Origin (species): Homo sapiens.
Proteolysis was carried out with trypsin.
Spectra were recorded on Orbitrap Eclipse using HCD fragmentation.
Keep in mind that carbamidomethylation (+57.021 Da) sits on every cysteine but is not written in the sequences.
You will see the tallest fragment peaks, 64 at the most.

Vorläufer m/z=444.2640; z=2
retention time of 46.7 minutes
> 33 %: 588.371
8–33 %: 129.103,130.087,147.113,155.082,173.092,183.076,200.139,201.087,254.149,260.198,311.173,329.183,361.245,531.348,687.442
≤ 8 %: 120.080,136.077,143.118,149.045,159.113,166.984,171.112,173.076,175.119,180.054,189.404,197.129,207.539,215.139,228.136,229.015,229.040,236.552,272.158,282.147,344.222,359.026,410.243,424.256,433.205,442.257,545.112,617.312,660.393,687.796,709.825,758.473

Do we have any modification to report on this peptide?
None.

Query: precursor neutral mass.
Mass (neutral) 886.513 Da, computed as (m/z − 1.00728) × 2.

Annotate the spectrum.
y1 (147.113) | y2 (260.198) | y3 (361.245) | y5 (531.348) | y6 (588.371) | y7 (687.442) | y7^2 (344.222) | y8 (758.473) | b2 (201.087) | y1-H2O (129.103) | y1-NH3 (130.087) | b2-H2O (183.076) | b3-H2O (282.147) | a2 (173.092) | a3 (272.158) | int AV-CO (143.118) | int AV (171.112) | int IT-H2O (197.129) | int IT (215.139) | int AVG (228.136) | int GGIT (329.183)

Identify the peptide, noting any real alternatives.
EAVGGITIK
ID confidence: 99%